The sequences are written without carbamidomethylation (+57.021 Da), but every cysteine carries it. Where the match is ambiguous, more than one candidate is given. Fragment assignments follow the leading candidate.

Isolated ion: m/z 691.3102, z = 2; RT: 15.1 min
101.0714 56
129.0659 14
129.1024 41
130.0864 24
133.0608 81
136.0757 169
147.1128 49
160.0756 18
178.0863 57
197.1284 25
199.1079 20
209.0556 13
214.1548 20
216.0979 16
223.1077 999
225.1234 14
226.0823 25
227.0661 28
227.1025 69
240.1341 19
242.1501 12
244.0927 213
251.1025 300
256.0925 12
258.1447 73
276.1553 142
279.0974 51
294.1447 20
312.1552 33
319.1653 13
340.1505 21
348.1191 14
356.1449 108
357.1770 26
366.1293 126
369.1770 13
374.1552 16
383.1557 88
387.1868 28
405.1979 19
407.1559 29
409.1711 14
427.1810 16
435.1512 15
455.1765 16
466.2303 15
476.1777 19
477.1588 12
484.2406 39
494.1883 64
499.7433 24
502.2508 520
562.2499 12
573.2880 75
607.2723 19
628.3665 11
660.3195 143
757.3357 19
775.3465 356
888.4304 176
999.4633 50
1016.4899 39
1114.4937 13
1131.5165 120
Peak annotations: 147.1128 = y1 +K, 276.1553 = y2 +E, 405.1979 = y3 +E, 502.2508 = y4 +P, 573.2880 = y5 +A, 660.3195 = y6 +S, 775.3465 = y7 +D, 888.4304 = y8 +I, 1016.4899 = y9 +Q, 1131.5165 = y10 +D, 251.1025 = b2 +SY, 366.1293 = b3 +D, 494.1883 = b4 +Q, 607.2723 = b5 +I, 129.1024 = y1-H2O, 130.0864 = y1-NH3, 258.1447 = y2-H2O, 387.1868 = y3-H2O, 484.2406 = y4-H2O, 757.3357 = y7-H2O, 999.4633 = y9-NH3, 499.7433 = y9-H2O^2, 1114.4937 = y10-NH3, 348.1191 = b3-H2O, 476.1777 = b4-H2O, 477.1588 = b4-NH3, 223.1077 = a2, 199.1079 = internal PE-CO, 214.1548 = internal QI-CO, 216.0979 = internal DQ-CO, 227.1025 = internal PE, 242.1501 = internal QI, 244.0927 = internal DQ, 279.0974 = internal YD, 356.1449 = internal PEE, 357.1770 = internal DQI, 407.1559 = internal YDQ, 427.1810 = internal APEE, 101.0714 = immonium Q, 136.0757 = immonium Y
Possible sequences: {"SYDQIDSAPEEK": "confident"}
Mods: none
Calculated mass: 1380.6045 Da
Explained intensity: 88%
Backbone bonds with an ion: 10 of 11
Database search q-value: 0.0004
Protein match: Elongation factor Tu (tuf, L7VVM9)
Protein positions: 48-59
Taxon: Thermoclostridium stercorarium

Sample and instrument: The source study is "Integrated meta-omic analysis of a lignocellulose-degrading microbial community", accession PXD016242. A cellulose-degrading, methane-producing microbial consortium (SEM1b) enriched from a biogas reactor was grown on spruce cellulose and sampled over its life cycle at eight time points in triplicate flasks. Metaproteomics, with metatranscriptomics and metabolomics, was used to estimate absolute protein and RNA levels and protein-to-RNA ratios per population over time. Experimental condition: organism: SEM1b microbial consortium (Ruminiclostridium thermocellum, Coprothermobacter proteolyticus, Methanothermobacter thermautotrophicus and others); material: cells from culture; medium: spruce cellulose medium; time: 38 h. Digested with trypsin. Data were collected with HCD fragmentation on Q Exactive.